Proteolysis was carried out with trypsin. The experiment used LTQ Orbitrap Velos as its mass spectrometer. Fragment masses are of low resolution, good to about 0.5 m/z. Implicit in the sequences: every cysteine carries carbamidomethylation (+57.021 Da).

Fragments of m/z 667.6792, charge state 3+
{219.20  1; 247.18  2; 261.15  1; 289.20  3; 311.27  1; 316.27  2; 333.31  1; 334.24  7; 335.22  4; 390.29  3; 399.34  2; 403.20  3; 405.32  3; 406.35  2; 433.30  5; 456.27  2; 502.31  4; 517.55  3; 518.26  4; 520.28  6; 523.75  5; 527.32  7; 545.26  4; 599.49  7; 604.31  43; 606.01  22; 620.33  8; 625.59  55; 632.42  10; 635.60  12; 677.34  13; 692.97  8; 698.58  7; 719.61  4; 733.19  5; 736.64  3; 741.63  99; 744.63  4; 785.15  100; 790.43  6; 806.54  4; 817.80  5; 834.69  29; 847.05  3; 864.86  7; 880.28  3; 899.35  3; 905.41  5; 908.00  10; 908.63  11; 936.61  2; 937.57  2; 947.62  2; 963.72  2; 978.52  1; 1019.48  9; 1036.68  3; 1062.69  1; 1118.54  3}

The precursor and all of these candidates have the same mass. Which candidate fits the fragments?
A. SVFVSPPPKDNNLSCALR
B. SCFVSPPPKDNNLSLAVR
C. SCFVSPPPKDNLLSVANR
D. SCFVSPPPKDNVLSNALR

Result: A, SVFVSPPPKDNNLSCALR. b and y ions matched: 14 for A, 2 for B, 1 for C and 0 for D.

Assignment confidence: 0.99
Fragment assignments: 334.24 is b3+; 433.30 is b4+; 520.28 is b5+; 606.01 is y16+++ or y5+; 635.60 is y11-H2O++; 692.97 is y12++; 698.58 is b13++; 741.63 is y13++; 785.15 is y14++; 834.69 is y15++; 908.00 is y16++